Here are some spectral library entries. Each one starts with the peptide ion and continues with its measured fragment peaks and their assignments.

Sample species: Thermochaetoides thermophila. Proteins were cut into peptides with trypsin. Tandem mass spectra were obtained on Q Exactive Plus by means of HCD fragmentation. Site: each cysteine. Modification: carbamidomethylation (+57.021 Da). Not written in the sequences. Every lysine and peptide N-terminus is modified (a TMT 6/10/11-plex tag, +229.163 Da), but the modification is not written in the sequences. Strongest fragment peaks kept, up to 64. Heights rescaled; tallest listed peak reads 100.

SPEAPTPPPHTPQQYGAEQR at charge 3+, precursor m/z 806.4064
(110.071, 9) = Imm-H
(171.113, 7) = internal PT-CO
(173.467, 16)
(175.119, 11) = y1
(181.097, 9) = internal PT-H2O
(195.112, 4) = internal PP
(199.108, 6) = internal PT
(226.119, 6) = internal PQ
(230.170, 15) = whole tag
(235.119, 10) = internal PH
(239.113, 4) = internal HT
(248.180, 8)
(289.207, 5) = a1
(298.140, 4) = internal PEA
(303.177, 15) = y2
(317.202, 20) = b1
(356.197, 5)
(376.275, 5)
(397.715, 9)
(401.230, 10)
(406.720, 5)
(429.225, 8) = internal PPPH
(446.243, 10)
(486.246, 4)
(543.297, 25) = b3
(560.279, 6) = y5
(586.340, 7) = a4
(606.836, 7)
(613.329, 4)
(614.335, 75) = b4
(620.829, 9) = b10²⁺
(643.825, 6)
(648.351, 5)
(648.808, 5) = y11-H2O²⁺
(657.813, 6) = y11²⁺
(671.858, 6)
(697.334, 4) = y12-H2O²⁺
(706.337, 5) = y12²⁺
(706.841, 6) = y12²⁺ 13C
(711.386, 10) = b5
(723.338, 7) = y6
(724.854, 11)
(745.863, 8) = y13-H2O²⁺
(754.866, 29) = y13²⁺
(768.408, 24)
(784.442, 22) = a6
(794.429, 36) = b6-H2O
(794.888, 6)
(795.070, 4)
(800.402, 11) = prec-H2O³⁺
(803.394, 23) = y14²⁺
(803.894, 28) = y14²⁺ 13C
(811.432, 4)
(812.436, 100) = b6
(851.399, 8) = y7
(979.463, 5) = y8
(1076.512, 99) = y9
(1133.536, 6)
(1159.547, 4) = y10-H2O
(1177.561, 25) = y10
(1314.614, 13) = y11
(1393.665, 6) = y12-H2O
(1411.670, 33) = y12
(1508.726, 19) = y13
Confidence in the match: firm

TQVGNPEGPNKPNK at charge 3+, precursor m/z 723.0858
(101.071, 10) = Imm-Q
(110.071, 14)
(136.075, 10)
(141.102, 8)
(169.097, 8)
(171.076, 8)
(173.462, 25)
(173.471, 54)
(175.119, 14)
(185.092, 7)
(198.076, 8)
(226.119, 13)
(230.170, 100) = whole tag
(248.181, 20)
(255.145, 11)
(272.172, 10)
(287.192, 7)
(308.160, 9)
(331.218, 12) = b1
(376.276, 33) = y1
(392.223, 10)
(459.276, 25) = b2
(473.327, 22)
(530.351, 9) = a3
(558.345, 13) = b3
(578.367, 11) = y6²⁺
(578.870, 14) = y6²⁺ 13C
(587.373, 54) = y3
(606.878, 37) = y7²⁺
(615.367, 17) = b4
(621.312, 8)
(700.695, 9)
(701.416, 10) = a5
(708.345, 8)
(716.695, 11)
(717.083, 13) = prec-H2O³⁺
(717.417, 21) = prec-NH3³⁺
(717.749, 34) = prec-NH3³⁺ 13C
(719.927, 23) = y9²⁺
(729.411, 43) = b5
(768.884, 20)
(776.948, 14) = y10²⁺
(790.944, 17) = b11²⁺
(805.466, 12) = y11²⁺
(849.393, 8)
(849.903, 11)
(854.989, 10) = y12²⁺
(896.992, 8)
(905.493, 12)
(933.462, 14)
(947.460, 7)
(955.507, 24) = b7
(969.549, 11)
(997.052, 13)
(998.058, 17)
(1003.975, 9)
(1004.475, 24)
(1005.068, 8)
(1005.574, 48)
(1012.522, 11) = b8
(1155.729, 8) = y6
(1212.739, 8) = y7
(1223.618, 7) = b10
(1932.982, 10)
Confidence in the match: firm

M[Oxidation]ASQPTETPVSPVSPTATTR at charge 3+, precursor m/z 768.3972
(157.097, 4) = internal SP-CO
(169.134, 34) = internal PV-CO
(171.113, 8) = internal PT-CO
(173.465, 13)
(175.119, 6) = y1
(181.097, 17) = internal PT-H2O
(185.092, 7) = internal SP
(187.108, 5) = internal VS
(197.129, 22) = internal PV
(199.108, 10) = internal PT
(213.087, 5)
(230.170, 16) = whole tag
(266.150, 6) = y5-H2O²⁺
(284.160, 25) = internal PVS
(310.140, 12) = internal PTE-H2O
(323.165, 8)
(328.150, 6) = internal PTE
(332.170, 4)
(371.192, 4) = internal SPVS
(376.276, 5)
(377.206, 6) = b1
(411.188, 7)
(422.216, 10)
(429.197, 6) = internal PTET
(431.221, 4) = y4-NH3
(448.243, 12) = b2
(471.278, 6) = b3-CH4SO
(473.293, 16)
(486.737, 5)
(517.264, 5) = b3-H2O
(535.275, 13) = b3
(537.261, 4)
(571.341, 9)
(581.326, 5)
(599.336, 34) = b4-CH4SO
(601.389, 7)
(635.339, 8) = a4
(641.383, 8)
(645.324, 10) = b4-H2O
(646.354, 30) = y6
(662.331, 6)
(663.334, 100) = b4
(712.420, 5)
(733.385, 38) = y7
(797.438, 9) = b6-CH4SO
(832.453, 14) = y8
(843.426, 6) = b6-H2O
(861.435, 9) = b6
(898.488, 4)
(912.477, 6) = y9-NH3
(926.480, 16) = b7-CH4SO
(929.507, 94) = y9
(983.504, 6)
(990.476, 19) = b7
(999.530, 10)
(1016.539, 72) = y10
(1027.528, 16) = b8-CH4SO
(1047.505, 7)
(1073.518, 7) = b8-H2O
(1091.524, 19) = b8
(1115.609, 19) = y11
(1195.646, 5)
(1212.660, 63) = y12
(1313.706, 6) = y13
Confidence in the match: firm